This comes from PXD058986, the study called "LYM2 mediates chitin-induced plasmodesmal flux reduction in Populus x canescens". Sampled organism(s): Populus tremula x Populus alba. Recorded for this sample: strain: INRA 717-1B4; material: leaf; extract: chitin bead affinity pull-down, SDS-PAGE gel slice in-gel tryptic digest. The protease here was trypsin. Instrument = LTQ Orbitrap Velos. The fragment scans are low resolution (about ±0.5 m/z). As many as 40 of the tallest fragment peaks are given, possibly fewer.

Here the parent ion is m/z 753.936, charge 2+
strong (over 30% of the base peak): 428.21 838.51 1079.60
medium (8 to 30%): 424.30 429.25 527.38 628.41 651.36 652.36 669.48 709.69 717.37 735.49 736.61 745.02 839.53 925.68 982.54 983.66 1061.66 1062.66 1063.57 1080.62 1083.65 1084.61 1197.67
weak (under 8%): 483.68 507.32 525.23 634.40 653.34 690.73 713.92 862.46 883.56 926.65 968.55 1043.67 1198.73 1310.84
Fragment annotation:
* 428.21 = y4
* 527.38 = y5 +V
* 628.41 = y6 +T
* 838.51 = y8 +PI
* 925.68 = y9 +S
* 982.54 = y10 +G
* 1083.65 = y11 +T
* 1197.67 = y12 +N
* 1310.84 = y13 +L
* 424.30 = b4
* 525.23 = b5 +T
* 669.48 = b7 +GS
* 1079.60 = b11
* 507.32 = b5-H2O
* 651.36 = b7-H2O
* 652.36 = b7-NH3
* 862.46 = b9-NH3
* 1061.66 = b11-H2O
* 745.02 = prec-H2O²⁺
* 429.25 = y4+i
* 653.34 = b7-NH3+i
* 839.53 = y8+i
* 926.65 = y9+i
* 983.66 = y10+i
* 1080.62 = b11+i
* 1198.73 = y12+i
Ranked matches: {"PVLNTGSPITVPVGR": "firm, 99%"}
Modified residues: none
Molecular formula: C67H115N19O20
Explained intensity: 77%
Bond coverage: 9 of 14
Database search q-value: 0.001
Neutral mass: 1505.857 Da
Order not shown by the fragments: P1-V2, P8-I9, P12-R15